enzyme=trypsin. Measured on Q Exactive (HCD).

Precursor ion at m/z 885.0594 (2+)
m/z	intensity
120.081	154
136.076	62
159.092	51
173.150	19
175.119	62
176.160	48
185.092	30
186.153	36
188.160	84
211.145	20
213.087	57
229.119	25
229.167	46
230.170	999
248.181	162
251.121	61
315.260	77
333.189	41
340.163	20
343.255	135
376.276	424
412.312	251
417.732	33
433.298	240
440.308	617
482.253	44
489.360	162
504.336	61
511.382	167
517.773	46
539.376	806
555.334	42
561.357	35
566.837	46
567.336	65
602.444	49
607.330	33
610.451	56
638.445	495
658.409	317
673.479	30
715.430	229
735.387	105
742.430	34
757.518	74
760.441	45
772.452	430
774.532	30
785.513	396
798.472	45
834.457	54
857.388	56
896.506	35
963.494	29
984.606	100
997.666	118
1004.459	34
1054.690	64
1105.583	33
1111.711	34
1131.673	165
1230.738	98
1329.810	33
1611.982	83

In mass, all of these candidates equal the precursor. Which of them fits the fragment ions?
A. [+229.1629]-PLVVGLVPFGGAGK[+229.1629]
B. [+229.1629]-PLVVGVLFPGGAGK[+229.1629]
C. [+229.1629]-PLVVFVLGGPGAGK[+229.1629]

C

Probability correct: 99%
Peak labels: 376.276 y1 | 433.298 y2 | 504.336 y3 | 561.357 y4 | 658.409 y5 | 715.430 y6 | 772.452 y7 | 984.606 y9 | 1131.673 y10 | 1230.738 y11 | 1329.810 y12 | 440.308 b2 | 539.376 b3 | 638.445 b4 | 785.513 b5 | 997.666 b7 | 1054.690 b8 | 1111.711 b9 | 412.312 a2 | 511.382 a3 | 610.451 a4 | 757.518 a5 | 120.081 immonium F | 230.170 intact tag